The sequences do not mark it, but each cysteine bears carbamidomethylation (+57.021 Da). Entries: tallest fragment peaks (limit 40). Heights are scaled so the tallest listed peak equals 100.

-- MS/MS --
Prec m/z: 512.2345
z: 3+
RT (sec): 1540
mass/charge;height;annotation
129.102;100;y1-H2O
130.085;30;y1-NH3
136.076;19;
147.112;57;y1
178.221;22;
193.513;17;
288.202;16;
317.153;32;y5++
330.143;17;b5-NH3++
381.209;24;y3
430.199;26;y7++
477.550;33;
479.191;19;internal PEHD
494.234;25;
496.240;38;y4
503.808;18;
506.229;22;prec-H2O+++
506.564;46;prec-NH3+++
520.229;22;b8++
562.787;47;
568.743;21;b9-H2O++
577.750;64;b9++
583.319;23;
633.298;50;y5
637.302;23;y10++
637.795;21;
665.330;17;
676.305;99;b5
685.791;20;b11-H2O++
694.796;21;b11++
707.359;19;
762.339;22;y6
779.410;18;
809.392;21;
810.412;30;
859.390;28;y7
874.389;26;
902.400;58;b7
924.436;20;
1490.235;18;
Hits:
1. NFREEPEHDFSK [very strong, 99%]
PTMs: none
Elemental formula: C67H95N19O23
Backbone bonds with an ion: 7 of 11
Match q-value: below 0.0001
Taxon: Homo sapiens
Precursor neutral mass: 1533.682 Da

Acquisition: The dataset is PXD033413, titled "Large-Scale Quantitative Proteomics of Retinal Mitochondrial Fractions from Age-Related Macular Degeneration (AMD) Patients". The sample was taken from Homo sapiens. Recorded for this sample: material: retinal pigment epithelium, organelle-enriched fraction; clinical group: no AMD (Minnesota Grading System stage 1). The digesting enzyme was trypsin. The peptides were measured on Orbitrap Fusion Lumos.